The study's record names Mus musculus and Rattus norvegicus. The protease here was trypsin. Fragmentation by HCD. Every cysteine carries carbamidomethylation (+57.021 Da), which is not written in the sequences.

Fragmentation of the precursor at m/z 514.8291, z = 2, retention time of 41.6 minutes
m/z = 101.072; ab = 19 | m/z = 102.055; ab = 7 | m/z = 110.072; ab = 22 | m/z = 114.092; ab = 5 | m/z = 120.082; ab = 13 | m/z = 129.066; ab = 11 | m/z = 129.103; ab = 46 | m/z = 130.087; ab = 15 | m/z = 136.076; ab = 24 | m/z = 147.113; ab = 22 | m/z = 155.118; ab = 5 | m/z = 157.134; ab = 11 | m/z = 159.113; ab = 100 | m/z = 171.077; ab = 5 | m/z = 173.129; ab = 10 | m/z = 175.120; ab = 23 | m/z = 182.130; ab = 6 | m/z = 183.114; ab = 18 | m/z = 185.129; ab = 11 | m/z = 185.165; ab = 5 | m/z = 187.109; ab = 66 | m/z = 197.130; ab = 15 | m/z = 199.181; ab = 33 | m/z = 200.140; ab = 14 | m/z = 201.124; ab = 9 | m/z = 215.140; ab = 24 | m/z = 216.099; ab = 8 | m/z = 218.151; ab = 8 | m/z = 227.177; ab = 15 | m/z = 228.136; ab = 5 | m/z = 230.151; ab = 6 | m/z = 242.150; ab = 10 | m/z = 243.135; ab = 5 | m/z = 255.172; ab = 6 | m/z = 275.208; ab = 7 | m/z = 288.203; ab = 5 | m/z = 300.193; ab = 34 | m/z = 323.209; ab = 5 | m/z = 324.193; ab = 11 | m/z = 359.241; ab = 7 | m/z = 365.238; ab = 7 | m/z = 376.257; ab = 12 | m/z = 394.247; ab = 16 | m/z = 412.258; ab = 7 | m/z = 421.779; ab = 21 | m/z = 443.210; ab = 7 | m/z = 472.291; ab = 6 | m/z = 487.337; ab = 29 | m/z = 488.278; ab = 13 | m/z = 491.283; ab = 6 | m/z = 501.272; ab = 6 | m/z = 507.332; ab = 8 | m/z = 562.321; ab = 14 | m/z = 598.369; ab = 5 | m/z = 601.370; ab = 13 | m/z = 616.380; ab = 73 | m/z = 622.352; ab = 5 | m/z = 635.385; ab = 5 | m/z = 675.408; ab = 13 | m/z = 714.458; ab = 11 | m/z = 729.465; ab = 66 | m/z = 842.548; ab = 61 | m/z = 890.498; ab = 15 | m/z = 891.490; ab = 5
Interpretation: SVLLEAIRK
Chance of being right: 99%
Competing matches: none in contention
Formula: C46H85N13O13
Share of listed intensity explained: 59%
Backbone bonds with an ion: 5 of 8
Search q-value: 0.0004
Measured neutral mass: 1027.644 Da
Peak assignments: {"159.113": "a2", "616.380": "y5", "187.109": "b2", "729.465": "y6", "842.548": "y7", "129.103": "y1-H2O", "300.193": "b3", "199.181": "int LL-CO", "487.337": "y4", "215.140": "int LE-CO", "147.113": "y1", "421.779": "y7++", "130.087": "y1-NH3", "227.177": "int LL", "185.129": "int AI", "157.134": "int AI-CO", "365.238": "y6++", "102.055": "Imm-E", "598.369": "y5-H2O", "243.135": "int LE"}
Apparently also in the isolation window: QVLALQSQLADTKK [z=3] - b2 228.136, y2 275.208, y3 376.257, b4 412.258, y4 491.283, y5 562.321, y6 675.408, y8 890.498